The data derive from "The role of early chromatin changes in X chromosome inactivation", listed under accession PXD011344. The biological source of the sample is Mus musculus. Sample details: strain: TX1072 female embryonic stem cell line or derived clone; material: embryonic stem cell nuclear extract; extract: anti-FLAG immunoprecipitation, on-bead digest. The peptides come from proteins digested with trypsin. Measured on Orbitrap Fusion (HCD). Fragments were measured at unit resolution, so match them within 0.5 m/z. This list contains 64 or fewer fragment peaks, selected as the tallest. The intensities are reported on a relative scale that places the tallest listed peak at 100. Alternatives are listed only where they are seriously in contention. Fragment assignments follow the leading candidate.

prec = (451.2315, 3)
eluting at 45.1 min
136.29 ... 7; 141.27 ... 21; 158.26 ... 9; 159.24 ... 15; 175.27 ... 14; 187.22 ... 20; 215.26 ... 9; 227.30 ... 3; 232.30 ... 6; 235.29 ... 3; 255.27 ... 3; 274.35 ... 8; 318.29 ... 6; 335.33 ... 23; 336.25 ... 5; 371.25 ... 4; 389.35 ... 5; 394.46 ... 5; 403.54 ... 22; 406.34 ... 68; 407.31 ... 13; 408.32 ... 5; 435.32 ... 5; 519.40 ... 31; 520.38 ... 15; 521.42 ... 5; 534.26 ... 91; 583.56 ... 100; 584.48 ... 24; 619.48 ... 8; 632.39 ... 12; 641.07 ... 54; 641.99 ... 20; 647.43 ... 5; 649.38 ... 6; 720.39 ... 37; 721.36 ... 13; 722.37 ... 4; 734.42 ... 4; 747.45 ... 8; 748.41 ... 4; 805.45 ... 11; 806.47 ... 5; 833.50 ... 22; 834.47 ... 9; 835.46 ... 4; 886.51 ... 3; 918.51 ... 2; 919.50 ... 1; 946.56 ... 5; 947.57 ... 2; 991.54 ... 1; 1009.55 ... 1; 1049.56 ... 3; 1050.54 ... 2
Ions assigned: imm Y 136.29, y1-NH3 158.26, a2 159.24, y1 175.27, b2 187.22, y2-NH3 215.26, y2 232.30, y3-NH3 318.29, y3 335.33, y4 406.34, y4 M+1 407.31, y5 519.40, y9²⁺ 534.26, y10²⁺ 583.56, y6 632.39, y11²⁺ 641.07, b6 720.39, b6 M+1 721.36, y7 747.45, y7 M+1 748.41, b7 833.50, b7 M+1 834.47, b8 946.56, b8 M+1 947.57
Ranking:
* ADVYRDILACGR (0.99)
Mods: none
Elemental formula: C57H94N18O18S
Theoretical neutral mass: 1350.6714 Da
Mass error: +0.9 ppm
Explained intensity: 73%
Bonds covered: 10 of 11
Measured neutral mass: 1350.673 Da
Order not fixed by the main ion series: Y4-R5